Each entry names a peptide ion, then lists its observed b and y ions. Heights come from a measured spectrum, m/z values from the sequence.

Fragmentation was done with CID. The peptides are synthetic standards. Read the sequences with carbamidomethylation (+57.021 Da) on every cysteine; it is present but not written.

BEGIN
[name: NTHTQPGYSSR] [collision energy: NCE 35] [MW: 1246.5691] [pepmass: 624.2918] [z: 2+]
175.1190, 1 [y1]
216.0979, 2 [b2]
262.1510, 4 [y2]
285.1375, 1 [y5^2]
340.1616, 1 [b6^2]
349.1830, 7 [y3]
353.1568, 5 [b3]
448.2170, 1 [y8^2]
450.2039, 2 [b8^2]
454.2045, 11 [b4]
493.7200, 5 [b9^2]
512.2463, 2 [y4]
516.7465, 100 [y9^2]
537.2360, 2 [b10^2]
567.2703, 15 [y10^2]
569.2678, 4 [y5]
582.2631, 35 [b5]
666.3206, 82 [y6]
679.3158, 2 [b6]
736.3373, 1 [b7]
794.3792, 25 [y7]
895.4268, 34 [y8]
899.4006, 5 [b8]
986.4326, 25 [b9]
1032.4857, 8 [y9]
1073.4647, 2 [b10]
1133.5334, 1 [y10]
END

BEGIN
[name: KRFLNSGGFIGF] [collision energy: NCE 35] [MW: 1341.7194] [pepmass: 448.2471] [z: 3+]
143.1053, 1 [b2^2]
166.0863, 29 [y1]
216.6395, 1 [b3^2]
223.1077, 43 [y2]
273.1815, 1 [b4^2]
285.2033, 1 [b2]
330.2030, 1 [b5^2]
336.1918, 6 [y3]
402.2298, 1 [b7^2]
430.7405, 2 [b8^2]
432.2718, 1 [b3]
483.2602, 1 [y4]
540.2817, 1 [y5]
545.3558, 1 [b4]
589.3275, 100 [b11^2]
597.3031, 1 [y6]
607.8195, 1 [y11^2]
659.3987, 1 [b5]
684.3351, 1 [y7]
746.4308, 1 [b6]
798.3781, 1 [y8]
803.4523, 1 [b7]
860.4737, 1 [b8]
1007.5421, 1 [b9]
END

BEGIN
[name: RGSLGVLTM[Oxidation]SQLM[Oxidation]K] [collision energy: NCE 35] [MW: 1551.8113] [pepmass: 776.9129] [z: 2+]
214.1299, 1 [b2]
294.1482, 24 [y2]
301.1619, 9 [b3]
342.2136, 3 [b7^2]
407.2323, 30 [y3]
414.2459, 11 [b4]
466.2551, 30 [b9^2]
471.2674, 15 [b5]
492.2487, 31 [y8^2]
535.2908, 16 [y4]
570.2936, 100 [y10^2]
570.3358, 100 [b6]
573.8004, 34 [b11^2]
622.3229, 44 [y5]
630.3425, 87 [b12^2]
670.3516, 52 [y12^2]
683.4199, 95 [b7]
698.8624, 28 [y13^2]
703.8602, 69 [b13^2]
769.3583, 32 [y6]
784.4676, 28 [b8]
870.4059, 28 [y7]
931.5030, 57 [b9]
983.4900, 22 [y8]
1018.5350, 23 [b10]
1082.5585, 46 [y9]
1139.5798, 14 [y10]
1146.5936, 71 [b11]
1252.6639, 6 [y11]
1259.6776, 97 [b12]
1339.6960, 6 [y12]
1396.7174, 21 [y13]
1406.7130, 45 [b13]
END

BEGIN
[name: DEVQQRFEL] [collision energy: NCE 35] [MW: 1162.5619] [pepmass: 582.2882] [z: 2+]
245.0768, 13 [b2]
261.1445, 3 [y2]
344.1452, 10 [b3]
378.6854, 1 [b6^2]
408.2129, 4 [y3]
410.7192, 1 [y6^2]
452.2196, 6 [b7^2]
460.2534, 9 [y7^2]
472.2038, 4 [b4]
516.7409, 100 [b8^2]
524.7747, 2 [y8^2]
564.3140, 18 [y4]
600.2624, 4 [b5]
692.3726, 14 [y5]
756.3635, 13 [b6]
820.4312, 19 [y6]
903.4319, 19 [b7]
919.4996, 6 [y7]
1032.4745, 8 [b8]
1048.5422, 1 [y8]
END

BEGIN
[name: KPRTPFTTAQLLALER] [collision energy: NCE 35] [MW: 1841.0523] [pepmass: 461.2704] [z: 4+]
161.7728, 1 [b4^3]
175.1190, 1 [y1]
209.1264, 1 [y3^2]
226.1550, 1 [b2]
242.1555, 1 [b4^2]
243.1465, 1 [b6^3]
244.6450, 3 [y4^2]
276.8291, 1 [b7^3]
290.6819, 1 [b5^2]
301.1870, 9 [y5^2]
304.1616, 6 [y2]
334.1907, 1 [b9^3]
357.7291, 3 [y6^2]
364.2161, 1 [b6^2]
376.8769, 8 [b10^3]
382.2561, 1 [b3]
414.5715, 23 [b11^3]
414.7400, 23 [b7^2]
417.2456, 20 [y3]
421.7584, 1 [y7^2]
452.2662, 69 [b12^3]
457.2769, 1 [y8^2]
475.9453, 24 [b13^3]
483.3038, 1 [b4]
488.2827, 57 [y4]
500.7823, 3 [b9^2]
507.8008, 1 [y9^2]
513.6400, 4 [b14^3]
556.6542, 2 [b15^3]
558.3246, 1 [y10^2]
564.8116, 36 [b10^2]
571.9930, 2 [y15^3]
601.3668, 12 [y5]
621.3537, 100 [b11^2]
631.8588, 1 [y11^2]
677.8957, 14 [b12^2]
713.4142, 7 [b13^2]
714.4509, 5 [y6]
727.4250, 1 [b6]
828.4727, 1 [b7]
834.4776, 1 [b15^2]
842.5094, 1 [y7]
929.5203, 1 [b8]
1000.5574, 1 [b9]
END

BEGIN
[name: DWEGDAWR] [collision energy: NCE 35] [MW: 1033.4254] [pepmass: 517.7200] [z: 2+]
175.1190, 5 [y1]
274.1348, 24 [y4^2]
302.1135, 55 [b2]
361.1983, 9 [y2]
367.1668, 3 [y6^2]
431.1561, 37 [b3]
432.2354, 13 [y3]
460.2065, 8 [y7^2]
488.1776, 4 [b4]
547.2623, 6 [y4]
603.2045, 5 [b5]
604.2838, 76 [y5]
674.2416, 5 [b6]
733.3264, 100 [y6]
860.3210, 6 [b7]
919.4057, 1 [y7]
END

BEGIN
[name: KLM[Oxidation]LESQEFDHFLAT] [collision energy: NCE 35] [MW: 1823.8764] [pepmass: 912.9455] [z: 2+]
304.1867, 1 [y3]
389.2217, 1 [b3]
451.2551, 1 [y4]
488.2444, 1 [b8^2]
502.3058, 1 [b4]
554.2589, 1 [y9^2]
588.3140, 3 [y5]
619.2921, 1 [b10^2]
631.3484, 3 [b5]
662.2962, 1 [y11^2]
687.8215, 17 [b11^2]
703.3409, 2 [y6]
718.3804, 1 [b6]
761.3558, 35 [b12^2]
792.3560, 1 [y13^2]
817.8978, 64 [b13^2]
846.4390, 2 [b7]
848.8980, 1 [y14^2]
850.4094, 3 [y7]
853.4163, 100 [b14^2]
975.4816, 3 [b8]
979.4520, 2 [y8]
1107.5105, 1 [y9]
1122.5499, 2 [b9]
1194.5426, 4 [y10]
1237.5769, 6 [b10]
1323.5852, 1 [y11]
1374.6359, 3 [b11]
1436.6692, 1 [y12]
1521.7042, 1 [b12]
1583.7046, 1 [y13]
1634.7883, 1 [b13]
1696.7887, 1 [y14]
END

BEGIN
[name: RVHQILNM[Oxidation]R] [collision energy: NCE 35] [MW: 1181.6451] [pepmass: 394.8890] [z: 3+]
175.1190, 39 [y1]
197.1215, 10 [b3^2]
256.1768, 8 [b2]
261.1508, 96 [b4^2]
275.1443, 13 [y4^2]
317.6928, 100 [b5^2]
322.1544, 9 [y2]
331.6863, 4 [y5^2]
431.2563, 9 [b7^2]
436.1973, 63 [y3]
464.2451, 4 [y7^2]
504.7740, 7 [b8^2]
513.7793, 5 [y8^2]
521.2943, 38 [b4]
549.2814, 99 [y4]
634.3784, 11 [b5]
662.3654, 23 [y5]
747.4624, 1 [b6]
790.4240, 2 [y6]
861.5054, 1 [b7]
927.4829, 1 [y7]
END

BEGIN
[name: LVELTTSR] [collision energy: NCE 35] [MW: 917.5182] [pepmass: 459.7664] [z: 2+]
175.1190, 2 [y1]
213.1598, 35 [b2]
232.6268, 1 [y4^2]
262.1510, 3 [y2]
342.2024, 14 [b3]
353.6901, 4 [y6^2]
363.1987, 11 [y3]
403.2243, 2 [y7^2]
455.2864, 1 [b4]
464.2463, 1 [y4]
556.3341, 6 [b5]
577.3304, 20 [y5]
657.3818, 1 [b6]
706.3730, 100 [y6]
744.4138, 1 [b7]
805.4414, 2 [y7]
END

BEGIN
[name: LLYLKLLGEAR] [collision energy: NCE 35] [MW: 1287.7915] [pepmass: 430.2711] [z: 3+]
175.1190, 1 [y1]
216.6137, 1 [y4^2]
227.1754, 19 [b2]
246.1561, 4 [y2]
273.1557, 1 [y5^2]
316.2125, 1 [b5^2]
329.6978, 1 [y6^2]
372.7545, 1 [b6^2]
375.1987, 1 [y3]
390.2387, 2 [b3]
393.7452, 2 [y7^2]
450.2873, 5 [y8^2]
457.8073, 1 [b8^2]
503.3228, 1 [b4]
531.8190, 100 [y9^2]
545.3042, 1 [y5]
588.3610, 10 [y10^2]
631.4178, 1 [b5]
658.3882, 1 [y6]
744.5018, 1 [b6]
786.4832, 1 [y7]
857.5859, 1 [b7]
914.6074, 1 [b8]
END

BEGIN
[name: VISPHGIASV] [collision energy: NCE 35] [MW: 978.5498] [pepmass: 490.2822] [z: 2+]
205.1183, 6 [y2]
213.1598, 28 [b2]
276.1554, 3 [y3]
300.1918, 6 [b3]
384.2060, 10 [y8^2]
388.2267, 1 [b8^2]
389.2395, 1 [y4]
397.2445, 1 [b4]
431.7427, 8 [b9^2]
440.7480, 4 [y9^2]
446.2609, 2 [y5]
534.3035, 3 [b5]
583.3198, 7 [y6]
591.3250, 1 [b6]
680.3726, 11 [y7]
704.4090, 7 [b7]
767.4046, 100 [y8]
775.4461, 10 [b8]
862.4781, 6 [b9]
880.4887, 2 [y9]
END

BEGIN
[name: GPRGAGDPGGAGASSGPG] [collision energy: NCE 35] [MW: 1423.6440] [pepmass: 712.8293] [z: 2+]
230.1135, 3 [y3]
311.1826, 1 [b3]
317.1456, 2 [y4]
368.2041, 1 [b4]
383.1855, 1 [b9^2]
404.1776, 5 [y5]
439.2412, 3 [b5]
447.2148, 1 [b11^2]
475.2147, 2 [y6]
475.7256, 2 [b12^2]
496.2627, 3 [b6]
511.2441, 3 [b13^2]
532.2361, 5 [y7]
554.7601, 3 [b14^2]
598.2762, 8 [b15^2]
603.2733, 3 [y8]
611.2896, 100 [b7]
626.7869, 21 [b16^2]
635.7922, 1 [y16^2]
660.2947, 4 [y9]
675.3133, 6 [b17^2]
684.3185, 1 [y17^2]
708.3423, 1 [b8]
717.3162, 1 [y10]
765.3638, 4 [b9]
814.3690, 85 [y11]
822.3853, 4 [b10]
893.4224, 14 [b11]
929.3959, 2 [y12]
950.4438, 3 [b12]
986.4174, 3 [y13]
1021.4810, 18 [b13]
1057.4545, 1 [y14]
1108.5131, 9 [b14]
1114.4760, 2 [y15]
1195.5450, 9 [b15]
1252.5665, 16 [b16]
1270.5770, 1 [y16]
END

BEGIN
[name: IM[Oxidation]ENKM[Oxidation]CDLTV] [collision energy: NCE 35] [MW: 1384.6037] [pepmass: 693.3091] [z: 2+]
219.1339, 8 [y2]
261.1267, 5 [b2]
332.2180, 2 [y3]
390.1693, 5 [b3]
390.1750, 5 [b6^2]
447.2449, 1 [y4]
470.1903, 1 [b7^2]
498.7281, 1 [y8^2]
504.2122, 6 [b4]
527.7037, 26 [b8^2]
563.2494, 2 [y9^2]
584.2458, 45 [b9^2]
607.2756, 3 [y5]
632.3073, 4 [b5]
634.7696, 100 [b10^2]
636.7671, 5 [y10^2]
754.3110, 2 [y6]
779.3427, 5 [b6]
882.4059, 3 [y7]
939.3733, 5 [b7]
996.4489, 4 [y8]
1054.4003, 13 [b8]
1125.4915, 15 [y9]
1167.4843, 34 [b9]
1268.5320, 1 [b10]
1272.5269, 1 [y10]
END